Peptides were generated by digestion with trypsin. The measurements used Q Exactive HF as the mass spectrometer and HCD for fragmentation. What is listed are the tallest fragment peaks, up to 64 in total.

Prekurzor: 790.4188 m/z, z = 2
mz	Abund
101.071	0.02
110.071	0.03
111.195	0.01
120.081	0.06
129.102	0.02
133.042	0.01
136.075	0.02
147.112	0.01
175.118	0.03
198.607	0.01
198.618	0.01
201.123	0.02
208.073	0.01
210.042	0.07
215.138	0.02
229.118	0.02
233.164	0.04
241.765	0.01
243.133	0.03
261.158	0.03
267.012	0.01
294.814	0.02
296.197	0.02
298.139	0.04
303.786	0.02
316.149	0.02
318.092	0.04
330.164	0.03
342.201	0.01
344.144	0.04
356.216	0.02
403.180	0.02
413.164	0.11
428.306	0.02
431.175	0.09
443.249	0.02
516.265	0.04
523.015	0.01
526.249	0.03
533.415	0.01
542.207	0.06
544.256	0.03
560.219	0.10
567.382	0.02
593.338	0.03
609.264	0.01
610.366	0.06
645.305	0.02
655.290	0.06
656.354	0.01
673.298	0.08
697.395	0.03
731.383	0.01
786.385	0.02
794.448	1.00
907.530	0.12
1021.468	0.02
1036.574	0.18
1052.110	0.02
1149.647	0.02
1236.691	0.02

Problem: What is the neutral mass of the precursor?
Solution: Result 1578.823 Da; calc: (m/z − 1.00728) × 2.

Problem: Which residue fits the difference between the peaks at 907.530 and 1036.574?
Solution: The two peaks differ by 129.044; this matches glutamate (E), residue mass 129.043.

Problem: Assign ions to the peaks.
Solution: 101.071 is immonium Q | 175.118 is y_1 | 201.123 is a_2 | 215.138 is internal-IE-CO | 229.118 is b_2 | 243.133 is internal-IE | 316.149 is a_3 | 318.092 is internal-DDS | 330.164 is internal-SIE | 344.144 is b_3 | 356.216 is internal-IEI | 403.180 is a_4 | 413.164 is b_4-H2O | 431.175 is b_4 | 443.249 is internal-SIEI | 516.265 is a_5 | 526.249 is b_5-H2O | 544.256 is b_5 | 593.338 is y_5-NH3 | 610.366 is y_5 | 645.305 is a_6 | 655.290 is b_6-H2O | 673.298 is b_6 | 697.395 is y_6 | 786.385 is b_7 | 794.448 is y_7 | 907.530 is y_8 | 1036.574 is y_9 | 1149.647 is y_10 | 1236.691 is y_11

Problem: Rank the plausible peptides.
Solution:
1) IDDSIEIPSPPLQR (confidence 99%)

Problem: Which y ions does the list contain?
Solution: y1, y5, y6, y7, y8, y9, y10 and y11.